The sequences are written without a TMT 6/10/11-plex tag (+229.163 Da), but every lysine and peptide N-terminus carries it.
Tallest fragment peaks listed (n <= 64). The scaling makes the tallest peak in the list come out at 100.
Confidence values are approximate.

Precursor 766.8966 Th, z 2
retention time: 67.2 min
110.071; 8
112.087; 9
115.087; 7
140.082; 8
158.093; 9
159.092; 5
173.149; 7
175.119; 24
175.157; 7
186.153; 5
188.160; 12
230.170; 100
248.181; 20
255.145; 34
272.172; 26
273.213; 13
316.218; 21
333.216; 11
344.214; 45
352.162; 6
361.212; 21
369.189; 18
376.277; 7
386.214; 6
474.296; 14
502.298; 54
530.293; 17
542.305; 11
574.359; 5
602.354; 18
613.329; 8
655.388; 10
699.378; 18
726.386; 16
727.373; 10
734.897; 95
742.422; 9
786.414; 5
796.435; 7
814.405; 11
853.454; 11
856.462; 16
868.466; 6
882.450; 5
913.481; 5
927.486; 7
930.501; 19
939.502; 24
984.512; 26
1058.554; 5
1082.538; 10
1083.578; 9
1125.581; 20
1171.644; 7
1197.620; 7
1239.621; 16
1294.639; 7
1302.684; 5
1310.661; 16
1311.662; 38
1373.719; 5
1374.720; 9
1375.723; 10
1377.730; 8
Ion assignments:
* 175.119 = y1
* 272.172 = y2
* 386.214 = y3
* 542.305 = y5
* 655.388 = y6
* 742.422 = y7
* 856.462 = y8
* 344.214 = b1
* 530.293 = b2
* 158.093 = y1-NH3
* 255.145 = y2-NH3
* 369.189 = y3-NH3
* 939.502 = y9-CH4SO
* 1125.581 = y10-CH4SO
* 613.329 = b3-CH4SO
* 727.373 = b4-CH4SO
* 814.405 = b5-CH4SO
* 927.486 = b6-CH4SO
* 984.512 = b7-CH4SO
* 1083.578 = b8-CH4SO
* 1197.620 = b9-CH4SO
* 316.218 = a1
* 502.298 = a2
* 734.897 = parent-CH4SO^2
* 112.087 = R-NH3 immonium
* 159.092 = W immonium
* 230.170 = whole tag
Plausible peptides:
#1 NWM[Oxidation]NSLGVNPR - 0.99
Error: +1.2 ppm | Share of listed intensity explained: 61% | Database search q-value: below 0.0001 | Source protein: Plastin-2 (LCP1, P13796) | Location: 402-412 | Protein's organism: Homo sapiens

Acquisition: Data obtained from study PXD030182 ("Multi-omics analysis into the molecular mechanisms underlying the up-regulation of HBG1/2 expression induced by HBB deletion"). Organism(s): Homo sapiens. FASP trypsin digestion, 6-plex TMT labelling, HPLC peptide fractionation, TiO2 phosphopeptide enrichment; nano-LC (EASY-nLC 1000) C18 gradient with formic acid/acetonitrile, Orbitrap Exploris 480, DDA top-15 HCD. Conditions of this sample: strain: HUDEP2; material: cells; mixed conditions: wild type and HBB knockout. Proteins were digested with trypsin. Peptide fragmentation: HCD.